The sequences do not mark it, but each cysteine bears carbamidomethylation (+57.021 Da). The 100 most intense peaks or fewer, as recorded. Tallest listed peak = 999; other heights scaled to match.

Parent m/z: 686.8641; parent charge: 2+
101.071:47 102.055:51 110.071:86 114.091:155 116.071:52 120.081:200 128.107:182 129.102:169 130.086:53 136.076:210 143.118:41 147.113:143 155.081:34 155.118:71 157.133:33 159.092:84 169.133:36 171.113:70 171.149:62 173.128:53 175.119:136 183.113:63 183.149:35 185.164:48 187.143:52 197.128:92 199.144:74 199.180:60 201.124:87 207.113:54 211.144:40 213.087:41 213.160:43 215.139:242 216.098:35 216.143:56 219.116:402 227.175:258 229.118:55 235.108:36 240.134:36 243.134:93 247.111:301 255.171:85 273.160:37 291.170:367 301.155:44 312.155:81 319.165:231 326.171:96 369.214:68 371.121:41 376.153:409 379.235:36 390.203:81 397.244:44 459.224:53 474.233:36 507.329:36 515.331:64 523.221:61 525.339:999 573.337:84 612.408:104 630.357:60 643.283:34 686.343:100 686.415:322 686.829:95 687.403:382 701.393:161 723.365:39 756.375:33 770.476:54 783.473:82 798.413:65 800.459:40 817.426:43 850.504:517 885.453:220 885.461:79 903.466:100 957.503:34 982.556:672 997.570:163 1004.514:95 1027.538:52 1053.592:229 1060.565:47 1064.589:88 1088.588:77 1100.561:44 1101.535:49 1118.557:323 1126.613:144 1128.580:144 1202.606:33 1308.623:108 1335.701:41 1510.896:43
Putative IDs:
1. M(+15.99)VEFPLDPPLAK [near certain]
Modified residues: oxidation on M1
Error: +2.1 ppm
Matched intensity: 33%
Bonds covered: 5 of 11
Order not fixed by the main ion series: M1-V2, P5-D7, P8-A11
Marked peaks: 102.055: imm. E | 120.081: imm. F | 129.102: y1-H2O | 130.086: y1-NH3 | 147.113: y1 | 183.113: b2-CH4SO | 201.124: y2-NH3 | 219.116: a2 | 247.111: b2 | 312.155: b3-CH4SO | 326.171: int PLD | 376.153: b3 | 379.235: int PPLA | 459.224: b4-CH4SO | 523.221: b4 | 525.339: y5 | 850.504: y8 | 997.570: y9 | 1126.613: y10

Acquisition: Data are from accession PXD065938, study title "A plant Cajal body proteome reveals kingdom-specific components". The origin of the sample is Nicotiana benthamiana. The sample: material: leaf nuclear fractions and isolated Cajal bodies; extract: fluorescence-activated sorted nuclei and particles, crosslink reversed; method: label-free, Orbitrap Exploris 480, top20 HCD; pooled peak list. The proteins underwent trypsin digestion. Note that fragments of known charge are reported as if singly charged.